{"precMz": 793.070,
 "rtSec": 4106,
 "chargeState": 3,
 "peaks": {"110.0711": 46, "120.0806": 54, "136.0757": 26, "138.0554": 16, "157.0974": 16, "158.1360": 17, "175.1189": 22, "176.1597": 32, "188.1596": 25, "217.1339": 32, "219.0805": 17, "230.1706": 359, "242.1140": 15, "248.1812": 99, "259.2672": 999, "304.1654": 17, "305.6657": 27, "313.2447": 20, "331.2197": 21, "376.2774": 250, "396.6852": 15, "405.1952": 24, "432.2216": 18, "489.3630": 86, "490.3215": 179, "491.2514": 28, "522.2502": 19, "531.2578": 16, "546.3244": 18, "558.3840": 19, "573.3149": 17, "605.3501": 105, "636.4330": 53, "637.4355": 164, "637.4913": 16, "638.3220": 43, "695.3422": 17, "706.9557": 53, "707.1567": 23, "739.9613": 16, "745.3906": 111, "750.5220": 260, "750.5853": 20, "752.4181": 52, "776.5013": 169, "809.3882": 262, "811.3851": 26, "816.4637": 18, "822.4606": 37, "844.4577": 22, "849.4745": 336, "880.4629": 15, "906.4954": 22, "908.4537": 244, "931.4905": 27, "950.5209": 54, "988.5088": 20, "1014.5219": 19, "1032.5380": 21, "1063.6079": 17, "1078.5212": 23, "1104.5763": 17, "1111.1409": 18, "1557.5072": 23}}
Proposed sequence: [TMT6plex]-M[Oxidation]NFGNVSTAM[Oxidation]ITPFDNK[TMT6plex] (very high, 99%)
Elemental formula: C98[13C]8H167N23[15N]2O32S2; Bond coverage: 12 of 16; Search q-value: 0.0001; From protein: 4-hydroxy-tetrahydrodipicolinate synthase (dapA, Q04796); Residues: 1-17; Neutral mass: 2376.188 Da; Stretches of unproven order: M1-N2, S7-M10
Ions assigned: 230.1706 tag ion | 849.4745 y5 | 809.3882 b5 | 376.2774 y1 | 908.4537 b6 | 490.3215 y2 | 745.3906 b5-CH4SO | 605.3501 y3 | 950.5209 y6 | 120.0806 immonium F | 752.4181 y4 | 638.3220 b3 | 491.2514 b2 | 931.4905 b7-CH4SO | 1078.5212 b8-H2O | 844.4577 b6-CH4SO | 1032.5380 b8-CH4SO | 695.3422 b4 | 1063.6079 y7 | 880.4629 a6

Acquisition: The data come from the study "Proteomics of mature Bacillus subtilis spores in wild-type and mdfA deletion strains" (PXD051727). Sample organism: Bacillus subtilis PY79. Experimental condition: strain: PY79; material: mature spores; extract: high pH reversed-phase peptide fraction; fraction: 5. Cleaved with trypsin. For these measurements the instrument was Orbitrap Fusion.